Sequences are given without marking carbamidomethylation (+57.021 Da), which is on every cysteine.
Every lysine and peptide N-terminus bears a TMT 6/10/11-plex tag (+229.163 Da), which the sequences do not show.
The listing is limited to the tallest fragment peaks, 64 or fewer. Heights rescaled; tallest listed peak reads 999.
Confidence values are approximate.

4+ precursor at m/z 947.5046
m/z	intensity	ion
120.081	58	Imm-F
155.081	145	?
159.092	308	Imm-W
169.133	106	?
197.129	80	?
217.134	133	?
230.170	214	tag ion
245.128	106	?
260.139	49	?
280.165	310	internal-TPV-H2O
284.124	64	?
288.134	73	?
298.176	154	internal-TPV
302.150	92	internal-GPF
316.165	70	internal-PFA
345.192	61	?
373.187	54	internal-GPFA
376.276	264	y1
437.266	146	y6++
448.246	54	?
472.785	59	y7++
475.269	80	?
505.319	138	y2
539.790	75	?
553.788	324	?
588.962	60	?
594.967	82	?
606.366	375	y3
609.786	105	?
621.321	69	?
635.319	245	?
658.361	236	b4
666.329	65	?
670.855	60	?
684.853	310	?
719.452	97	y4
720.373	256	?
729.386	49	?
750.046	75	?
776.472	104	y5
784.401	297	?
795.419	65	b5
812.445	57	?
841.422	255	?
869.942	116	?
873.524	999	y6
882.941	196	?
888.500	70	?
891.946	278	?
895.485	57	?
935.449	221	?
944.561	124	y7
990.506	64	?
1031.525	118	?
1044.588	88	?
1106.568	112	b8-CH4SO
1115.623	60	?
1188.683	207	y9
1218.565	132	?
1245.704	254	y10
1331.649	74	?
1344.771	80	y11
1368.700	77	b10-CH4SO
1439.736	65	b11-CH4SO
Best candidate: EALDHM[Oxidation]VEYVAQNTPVTWLVGPFAPGITEK, 0.90
Modifications: oxidation on M6; Elemental formula: C168[13C]8H270N38[15N]2O50S; Theoretical neutral mass: 3785.9744 Da; Precursor error: +3.9 ppm; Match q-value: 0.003; Taxon: Homo sapiens; Neutral mass: 3785.989 Da; Stretches of unproven order: E1-D4, M6-L19, P22-F23

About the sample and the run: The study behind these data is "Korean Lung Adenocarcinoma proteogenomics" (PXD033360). Sample species: Homo sapiens. Conditions of this sample: material: lung tissue; clinical group: never-smoker lung adenocarcinoma without EGFR or ALK alteration; extract: tryptic peptides, high-pH reversed-phase fraction, global proteome; fraction: 7. The proteins were cleaved with trypsin. Peptides were fragmented with HCD and the spectra were recorded on Q Exactive.